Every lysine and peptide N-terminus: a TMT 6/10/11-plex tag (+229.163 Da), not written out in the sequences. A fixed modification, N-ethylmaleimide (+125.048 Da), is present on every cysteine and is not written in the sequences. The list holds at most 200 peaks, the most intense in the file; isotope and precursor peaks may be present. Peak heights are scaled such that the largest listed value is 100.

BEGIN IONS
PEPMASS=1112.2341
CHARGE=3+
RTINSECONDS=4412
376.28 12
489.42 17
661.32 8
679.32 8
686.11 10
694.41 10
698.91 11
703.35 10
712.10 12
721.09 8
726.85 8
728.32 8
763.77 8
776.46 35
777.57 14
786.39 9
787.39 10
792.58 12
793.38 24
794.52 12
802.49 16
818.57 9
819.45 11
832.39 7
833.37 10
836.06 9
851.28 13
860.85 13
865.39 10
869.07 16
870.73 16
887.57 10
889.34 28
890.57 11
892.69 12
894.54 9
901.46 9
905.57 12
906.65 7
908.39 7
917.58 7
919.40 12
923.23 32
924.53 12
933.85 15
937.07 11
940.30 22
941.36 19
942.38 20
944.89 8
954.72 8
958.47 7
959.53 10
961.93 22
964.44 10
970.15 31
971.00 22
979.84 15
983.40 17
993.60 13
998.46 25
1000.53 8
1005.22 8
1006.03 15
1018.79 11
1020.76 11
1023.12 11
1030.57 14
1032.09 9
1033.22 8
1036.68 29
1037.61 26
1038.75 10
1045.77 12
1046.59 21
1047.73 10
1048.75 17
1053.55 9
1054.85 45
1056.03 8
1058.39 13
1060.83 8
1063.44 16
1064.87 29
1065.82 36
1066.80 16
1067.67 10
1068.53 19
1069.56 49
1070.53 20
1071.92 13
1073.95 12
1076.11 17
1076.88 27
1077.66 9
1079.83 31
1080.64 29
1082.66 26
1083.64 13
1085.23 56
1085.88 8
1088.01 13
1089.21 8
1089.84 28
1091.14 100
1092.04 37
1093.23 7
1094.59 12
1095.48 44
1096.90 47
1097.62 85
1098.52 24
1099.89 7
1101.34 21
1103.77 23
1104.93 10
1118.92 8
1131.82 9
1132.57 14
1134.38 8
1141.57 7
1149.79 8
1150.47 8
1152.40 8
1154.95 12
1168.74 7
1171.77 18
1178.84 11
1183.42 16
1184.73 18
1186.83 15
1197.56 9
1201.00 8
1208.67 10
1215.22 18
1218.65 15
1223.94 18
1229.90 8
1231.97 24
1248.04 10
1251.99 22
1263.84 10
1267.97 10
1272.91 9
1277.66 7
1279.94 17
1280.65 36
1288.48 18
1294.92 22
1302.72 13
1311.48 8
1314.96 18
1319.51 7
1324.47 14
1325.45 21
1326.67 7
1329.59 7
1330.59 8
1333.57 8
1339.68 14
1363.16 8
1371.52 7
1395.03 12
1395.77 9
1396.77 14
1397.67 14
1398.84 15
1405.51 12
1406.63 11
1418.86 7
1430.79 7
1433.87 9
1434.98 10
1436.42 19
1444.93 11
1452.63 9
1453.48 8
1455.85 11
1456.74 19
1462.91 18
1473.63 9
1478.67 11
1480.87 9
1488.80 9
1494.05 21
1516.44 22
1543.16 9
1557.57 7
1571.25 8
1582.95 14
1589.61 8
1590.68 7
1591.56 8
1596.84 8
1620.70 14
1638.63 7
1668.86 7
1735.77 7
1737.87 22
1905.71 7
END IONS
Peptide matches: {"HTGPGILSM[+15.9949]ANAGPNTN[+0.9840]GSQFFICTAK": "speculative", "HTGPGILSM[+15.9949]AN[+0.9840]AGPNTNGSQFFICTAK": "speculative", "HTGPGILSM[+15.9949]ANAGPNTNGSQFFICTAK at M+1": "speculative", "HTGP[+15.9949]GILSMANAGPNTN[+0.9840]GSQFFICTAK": "speculative"}
Marked peaks (top candidate): y1 376.28, b5 679.32, b13²⁺ 726.85, y4 776.46, y4+i 777.57, b6 792.58, b15²⁺ 832.39, b7-H2O 887.57, y5 889.34, b7 905.57, b7+i 906.65, y16²⁺ 1006.03, y6 1036.68, b20²⁺ 1076.88, b22²⁺ 1223.94, b12 1395.77, y9 1398.84, b25²⁺ 1444.93, y10 1455.85

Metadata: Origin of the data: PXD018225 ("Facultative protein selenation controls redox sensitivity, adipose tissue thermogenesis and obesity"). Source organism: Mus musculus. Peptides were generated by digestion with trypsin. Fragmentation was carried out by CID, with LTQ Orbitrap Velos as the instrument. Fragment masses are of low resolution, good to about 0.5 m/z.